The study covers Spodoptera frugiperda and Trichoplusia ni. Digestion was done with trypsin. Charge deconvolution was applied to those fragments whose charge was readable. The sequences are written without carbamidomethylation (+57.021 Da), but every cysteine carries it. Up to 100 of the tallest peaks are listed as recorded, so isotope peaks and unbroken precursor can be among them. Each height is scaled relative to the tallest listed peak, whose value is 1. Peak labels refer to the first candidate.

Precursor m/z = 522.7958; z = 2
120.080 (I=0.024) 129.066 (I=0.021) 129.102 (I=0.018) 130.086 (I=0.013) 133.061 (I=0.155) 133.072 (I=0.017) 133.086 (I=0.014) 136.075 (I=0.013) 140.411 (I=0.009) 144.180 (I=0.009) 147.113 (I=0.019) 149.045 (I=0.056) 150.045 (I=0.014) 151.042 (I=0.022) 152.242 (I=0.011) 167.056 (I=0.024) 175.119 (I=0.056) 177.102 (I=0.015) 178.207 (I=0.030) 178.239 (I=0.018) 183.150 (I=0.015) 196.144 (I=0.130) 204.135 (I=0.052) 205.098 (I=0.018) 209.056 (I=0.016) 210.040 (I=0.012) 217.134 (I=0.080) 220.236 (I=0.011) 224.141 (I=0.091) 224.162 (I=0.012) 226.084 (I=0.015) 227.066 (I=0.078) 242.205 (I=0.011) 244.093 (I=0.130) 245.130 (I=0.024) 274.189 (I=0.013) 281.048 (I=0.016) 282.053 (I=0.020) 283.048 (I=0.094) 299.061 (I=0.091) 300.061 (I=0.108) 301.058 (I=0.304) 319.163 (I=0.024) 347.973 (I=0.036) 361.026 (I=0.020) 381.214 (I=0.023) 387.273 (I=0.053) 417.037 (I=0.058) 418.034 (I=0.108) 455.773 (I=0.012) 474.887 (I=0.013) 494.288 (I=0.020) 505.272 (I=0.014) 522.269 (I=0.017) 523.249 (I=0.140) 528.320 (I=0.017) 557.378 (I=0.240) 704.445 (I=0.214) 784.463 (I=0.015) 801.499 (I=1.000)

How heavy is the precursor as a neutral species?
Computed: 1043.577 Da. Method: (m/z − 1.00728) × 2.

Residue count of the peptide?
Length: 9 residues.

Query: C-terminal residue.
R, arginine.

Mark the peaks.
- 120.080: imm F
- 175.119: y1
- 177.102: int. FG-CO
- 205.098: int. FG
- 217.134: int. PF-CO
- 226.084: b2-H2O
- 227.066: b2-NH3
- 244.093: b2
- 245.130: int. PF
- 274.189: y2
- 387.273: y3
- 528.320: int. PFGIL
- 557.378: y5
- 704.445: y6
- 801.499: y7

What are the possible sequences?
#1 DQPFGILVR: secure

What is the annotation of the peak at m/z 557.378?
The ion y5 gives the peak at m/z 557.378; it corresponds to the last 5 residues (GILVR), charge 1+.

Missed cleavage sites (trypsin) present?
None were missed.